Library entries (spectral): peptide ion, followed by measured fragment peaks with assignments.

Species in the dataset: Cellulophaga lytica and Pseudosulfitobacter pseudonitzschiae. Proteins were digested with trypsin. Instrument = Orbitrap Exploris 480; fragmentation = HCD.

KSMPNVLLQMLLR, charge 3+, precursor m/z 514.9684
101.071 7 imm(Q)
104.053 4 imm(M)
129.103 3
131.118 3
156.113 2
167.082 2
174.316 1
175.119 19 y1
190.744 1
199.180 5 internal LL-28
212.103 8 internal PN
215.120 2
227.176 3 internal LL
242.150 7 internal LQ
242.708 1
245.133 2 internal ML
257.130 2
260.106 2 internal QM
266.149 2
271.178 4 y2-17
279.639 7 b5^2+
280.520 1
288.203 11 y2
306.662 2
311.172 14 internal PNV
315.176 4
321.692 13
329.171 9 b6^2+
330.699 2 y5^2+
343.145 1 internal MPN
347.175 7 b3
356.164 2
373.190 6 internal LQM
379.237 2
384.262 3 y3-17
385.714 3 b7^2+
387.240 3 y6^2+
394.244 2
401.287 26 y3
401.352 2
422.236 2
424.254 6 internal PNVL
442.213 2 internal MPNV
444.226 3 b4
486.274 2 internal LLQM
511.229 2
526.301 2
529.238 3
530.259 1
532.223 2
532.328 62 y4
534.328 4
537.337 1 internal PNVLL
540.261 2 b5-18
541.244 6 b5-17
555.295 2
558.271 56 b5
582.347 1
599.369 1
621.331 1
622.312 2
625.342 1
627.331 3
629.343 10 a6
639.326 12 b6-18
640.318 8 b6-17
642.377 6
643.361 20 y5-17
645.354 2
657.196 3
657.339 88 b6
657.483 2
660.236 2
660.386 100 y5
725.411 2
738.434 4
740.422 2
742.430 3 a7
752.418 5 b7-18
753.405 5
756.443 7 y6-17
770.423 37 b7
773.471 97 y6
774.653 2
783.441 1
855.503 2
869.542 1
883.506 8 b8
886.555 18 y7
1011.570 3 b9
Match probability: 99%

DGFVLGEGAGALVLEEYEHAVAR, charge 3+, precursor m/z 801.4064
120.081 84 imm(F)
129.103 2
173.056 4 b2
175.120 6 y1
185.165 6 internal VL-28
205.098 2 internal GF
213.160 4 internal VL
217.137 2
219.151 4 internal FV-28
242.151 3 internal GAL
244.094 5 internal GEG
246.157 6 y2
247.145 2 internal FV
257.125 3 internal GAGA
275.103 7
286.143 2
292.130 8 a3
302.115 2 b3-18
304.166 4 internal GFV
315.131 3 internal GEGA
320.124 100 b3
341.218 4 internal GALV
342.214 4
345.225 6 y3
368.159 4
370.209 8
388.189 4
391.199 7 a4
400.218 3
405.213 4
415.194 3
416.263 10 y4
419.193 36 b4
425.180 6
433.209 4
441.281 4
443.190 5
454.230 3
469.277 3
481.240 4
487.255 4
504.283 5 a5
511.256 2
528.280 7
532.278 4 b5
538.261 11
553.323 15 y5
556.272 10
561.302 3
598.319 2
608.806 4 y10^2+
609.304 4 y10^2+ 13C
624.340 2
627.347 3
637.331 5
641.355 3
651.340 3
655.344 9
658.337 6 y11^2+
669.362 4
682.370 7 y6
711.404 2
714.878 6 y12^2+
750.400 8 y13^2+
751.414 4
768.426 7
778.912 11 y14^2+
779.413 12 y14^2+ 13C
810.483 3
814.423 4 y15^2+
842.938 20 y16^2+
845.430 15 y7
854.446 2
887.467 2
898.455 3 y17-18^2+
907.470 9 y17^2+
910.988 3
926.968 2 y18-18^2+
927.474 4 y18-18^2+ 13C
935.970 46 y18^2+
946.459 3 a11
974.471 18 b11
983.509 4 y19-18^2+
992.512 30 y19^2+
1004.527 3
1042.044 5 y20^2+
1042.536 8
1052.045 4
1052.530 3
1085.528 2
1103.511 33 y9
1104.050 3
1153.611 4
1199.596 2
1216.597 62 y10
1315.671 34 y11
1428.755 17 b15
1499.794 3 y13
1500.796 3 y13 13C
1556.815 7 y14
Match probability: 99%

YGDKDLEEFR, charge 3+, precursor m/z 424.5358
102.055 11 imm(E)
110.072 2
119.049 8
120.081 7 imm(F)
127.050 1
129.102 29
130.065 2
130.087 2
132.080 2
136.076 100 imm(Y)
141.066 1
147.044 11
147.112 4
148.076 2
157.133 2
158.093 3 y1-17
159.078 1
159.092 43
170.060 4
173.055 1 internal GD
175.119 11 y1
187.087 8
193.097 2 a2
197.129 14
209.093 2
215.139 34
217.115 2 y3-18^2+
221.092 2 b2
225.124 4
226.118 6 y3^2+
228.135 2
231.112 2
243.134 5
244.132 3
245.124 1
249.123 1
262.151 6
283.140 4
286.135 5
294.647 2
295.140 41
301.150 1 internal GDK
303.654 8
305.162 2 y2-17
322.187 22 y2
326.172 2
332.669 5
359.160 2
363.199 8
383.209 1
393.696 2
398.167 4
402.210 7
403.195 2
406.711 2
411.201 6
416.177 9 internal GDKD
420.220 69
429.227 1
433.219 4 y3-18
451.230 24 y3
459.740 3 y7-18^2+
460.234 3 y7-17^2+
464.217 2 b4
468.226 1
468.743 15 y7^2+
470.219 1
473.739 1
475.230 1
501.267 5
509.273 1
515.254 3
517.253 2 y8-18^2+
522.261 4
526.255 7 y8^2+
529.263 3
544.255 2
545.763 11 y9-18^2+
554.767 46 y9^2+
561.227 2 b5-18
562.255 5
579.239 5 b5
580.272 27 y4
588.288 3
589.272 3
606.300 78
621.328 2
622.360 4
658.305 2
664.328 1 a6
675.318 3
692.323 4 b6
693.357 22 y5
719.383 2
733.391 1
746.382 2
787.348 3
790.372 4 y6-18
808.384 36 y6
936.481 3 y7
Match probability: 99%